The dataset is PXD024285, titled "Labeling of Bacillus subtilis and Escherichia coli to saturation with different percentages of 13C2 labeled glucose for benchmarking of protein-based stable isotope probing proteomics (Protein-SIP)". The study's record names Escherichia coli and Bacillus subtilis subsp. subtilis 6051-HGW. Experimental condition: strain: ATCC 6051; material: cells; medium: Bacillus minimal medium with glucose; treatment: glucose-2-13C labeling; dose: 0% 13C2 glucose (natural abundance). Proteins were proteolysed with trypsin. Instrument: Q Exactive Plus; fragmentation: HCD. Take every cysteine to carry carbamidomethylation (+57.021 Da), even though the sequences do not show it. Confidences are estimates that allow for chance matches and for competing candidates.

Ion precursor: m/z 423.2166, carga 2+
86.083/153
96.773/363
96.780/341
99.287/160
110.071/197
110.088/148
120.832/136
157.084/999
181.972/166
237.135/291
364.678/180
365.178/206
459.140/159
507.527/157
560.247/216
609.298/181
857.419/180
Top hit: VHTGEFR
Confidence: 0.60
Alternatives: n/a
Neutral mass: 844.419 Da
Peak labels:
110.071 immonium H
237.135 b2
364.678 y6-H2O(2+)
609.298 y5